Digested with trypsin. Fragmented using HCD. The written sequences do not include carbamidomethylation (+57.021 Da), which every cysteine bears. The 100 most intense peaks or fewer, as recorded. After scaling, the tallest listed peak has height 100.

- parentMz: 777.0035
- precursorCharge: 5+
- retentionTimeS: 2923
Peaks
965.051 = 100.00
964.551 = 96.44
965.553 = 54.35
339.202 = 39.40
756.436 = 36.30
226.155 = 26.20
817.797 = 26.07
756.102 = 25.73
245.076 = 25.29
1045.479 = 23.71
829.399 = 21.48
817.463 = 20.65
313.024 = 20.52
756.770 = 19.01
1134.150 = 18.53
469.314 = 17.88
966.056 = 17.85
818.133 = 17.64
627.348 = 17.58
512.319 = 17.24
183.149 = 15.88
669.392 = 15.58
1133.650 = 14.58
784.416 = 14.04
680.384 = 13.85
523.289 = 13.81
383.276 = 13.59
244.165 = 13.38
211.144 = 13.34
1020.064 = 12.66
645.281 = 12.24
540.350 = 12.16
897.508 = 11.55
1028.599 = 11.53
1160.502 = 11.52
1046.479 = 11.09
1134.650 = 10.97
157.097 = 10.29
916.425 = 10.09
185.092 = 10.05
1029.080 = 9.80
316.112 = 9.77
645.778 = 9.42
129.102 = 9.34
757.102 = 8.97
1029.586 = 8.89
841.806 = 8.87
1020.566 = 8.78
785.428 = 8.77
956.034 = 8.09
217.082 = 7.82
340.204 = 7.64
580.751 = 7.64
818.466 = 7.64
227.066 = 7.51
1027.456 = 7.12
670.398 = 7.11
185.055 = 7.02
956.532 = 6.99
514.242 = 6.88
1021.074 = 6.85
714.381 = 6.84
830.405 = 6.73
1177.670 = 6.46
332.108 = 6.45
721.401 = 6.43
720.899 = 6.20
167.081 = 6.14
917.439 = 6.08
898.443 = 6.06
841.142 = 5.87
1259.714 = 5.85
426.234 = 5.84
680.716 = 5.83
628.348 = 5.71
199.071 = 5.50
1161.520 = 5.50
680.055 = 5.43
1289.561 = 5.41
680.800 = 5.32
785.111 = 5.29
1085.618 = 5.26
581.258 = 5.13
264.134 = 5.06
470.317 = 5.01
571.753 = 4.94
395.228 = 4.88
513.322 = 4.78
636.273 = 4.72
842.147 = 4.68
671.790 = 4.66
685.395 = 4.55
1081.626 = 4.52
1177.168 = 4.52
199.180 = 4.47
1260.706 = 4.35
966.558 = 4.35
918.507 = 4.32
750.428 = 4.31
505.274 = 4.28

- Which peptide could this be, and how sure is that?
    RLLEDSDSEDEAAPSPLQPALRPNPTAILDEAPKPK [very high, 99%]

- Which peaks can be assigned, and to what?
  y1-H2O (129.102) | int PS-CO (157.097) | int PS-H2O (167.081) | int PL-CO (183.149) | int PS (185.092) | int SE-H2O (199.071) | int PL (211.144) | int SE (217.082) | y2-H2O (226.155) | int ED-H2O (227.066) | y2 (244.165) | int ED (245.076) | int DEA (316.112) | int EDS (332.108) | int PLQ (339.202) | int PLQ M+1 (340.204) | b3 (383.276) | int PSPL (395.228) | int SPLQ (426.234) | y4 (469.314) | y4 M+1 (470.317) | b4 (512.319) | b4 M+1 (513.322) | b9-H2O 2+ (514.242) | int PSPLQ (523.289) | y5 (540.350) | b10-H2O 2+ (571.753) | b10 2+ (580.751) | b10 2+ M+1 (581.258) | b5 (627.348) | b5 M+1 (628.348) | b11-H2O 2+ (636.273) | b11 2+ (645.281) | b11 2+ M+1 (645.778) | y6 (669.392) | y6 M+1 (670.398) | b12-H2O 2+ (671.790) | b12 2+ (680.800) | b6 (714.381) | y21 3+ (756.102) | y21 3+ M+1 (756.436) | y21 3+ M+2 (756.770) | y21 3+ M+3 (757.102) | y7 (784.416) | y22 3+ (785.111) | y23 3+ (817.463) | y23 3+ M+1 (817.797) | y23 3+ M+2 (818.133) | y23 3+ M+3 (818.466) | b7 (829.399) | b7 M+1 (830.405) | y24 3+ (841.142) | y8 (897.508) | b8-H2O (898.443) | b8 (916.425) | y18-NH3 2+ (956.034) | y18-NH3 2+ M+1 (956.532) | y18 2+ (964.551) | y18 2+ M+1 (965.051) | y18 2+ M+2 (965.553) | y18 2+ M+3 (966.056) | y19-NH3 2+ (1020.064) | y19-NH3 2+ M+1 (1020.566) | y19-NH3 2+ M+2 (1021.074) | b9-H2O (1027.456) | y19 2+ (1028.599) | b9 (1045.479) | b9 M+1 (1046.479) | y10 (1081.626) | y21 2+ (1133.650) | y21 2+ M+1 (1134.150) | y21 2+ M+2 (1134.650) | b10 (1160.502) | y22 2+ (1177.168) | y22 2+ M+1 (1177.670) | b11 (1289.561)